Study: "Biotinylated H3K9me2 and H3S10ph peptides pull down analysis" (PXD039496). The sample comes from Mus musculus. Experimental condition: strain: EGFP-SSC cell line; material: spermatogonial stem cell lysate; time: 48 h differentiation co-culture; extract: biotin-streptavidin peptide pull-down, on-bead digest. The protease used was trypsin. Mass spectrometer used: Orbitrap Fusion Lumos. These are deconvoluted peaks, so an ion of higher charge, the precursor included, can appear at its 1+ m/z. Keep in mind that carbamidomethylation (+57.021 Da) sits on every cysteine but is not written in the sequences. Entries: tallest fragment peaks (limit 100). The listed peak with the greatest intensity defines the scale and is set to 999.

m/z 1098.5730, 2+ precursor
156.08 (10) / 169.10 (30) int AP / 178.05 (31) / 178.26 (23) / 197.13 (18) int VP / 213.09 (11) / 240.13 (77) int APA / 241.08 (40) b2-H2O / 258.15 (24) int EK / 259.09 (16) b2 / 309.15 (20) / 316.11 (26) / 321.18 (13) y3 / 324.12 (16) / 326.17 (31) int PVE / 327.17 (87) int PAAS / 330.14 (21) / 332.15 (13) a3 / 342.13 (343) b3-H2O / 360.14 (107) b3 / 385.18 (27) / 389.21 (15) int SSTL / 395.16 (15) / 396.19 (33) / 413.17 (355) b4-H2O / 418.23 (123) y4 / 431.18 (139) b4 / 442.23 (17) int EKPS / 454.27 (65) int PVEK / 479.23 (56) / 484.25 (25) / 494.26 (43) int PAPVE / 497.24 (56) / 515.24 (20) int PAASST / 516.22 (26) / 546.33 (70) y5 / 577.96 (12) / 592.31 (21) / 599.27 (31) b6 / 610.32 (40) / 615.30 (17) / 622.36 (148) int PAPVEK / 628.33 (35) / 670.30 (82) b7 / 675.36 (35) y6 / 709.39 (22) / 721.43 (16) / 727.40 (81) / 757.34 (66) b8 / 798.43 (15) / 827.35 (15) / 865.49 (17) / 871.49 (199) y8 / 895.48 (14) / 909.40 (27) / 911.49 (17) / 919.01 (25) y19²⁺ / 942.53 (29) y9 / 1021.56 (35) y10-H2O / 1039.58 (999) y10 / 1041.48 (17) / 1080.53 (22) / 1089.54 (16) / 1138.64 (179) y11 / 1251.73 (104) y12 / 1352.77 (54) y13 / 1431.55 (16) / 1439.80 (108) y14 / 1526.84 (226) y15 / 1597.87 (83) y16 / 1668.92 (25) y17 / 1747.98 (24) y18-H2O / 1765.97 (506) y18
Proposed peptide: [+42.0106]-SETAPAASSTLVPAPVEKPSSK
Confidence: near certain
Precursor error: -0.3 ppm | Explained intensity: 85% | Bond coverage: 17 of 21 | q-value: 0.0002 | From protein: Histone H1t (H1-6, Q07133) | Location: 2-23 | Order not fixed by the main ion series: S1-E2, P15-V16, S20-K22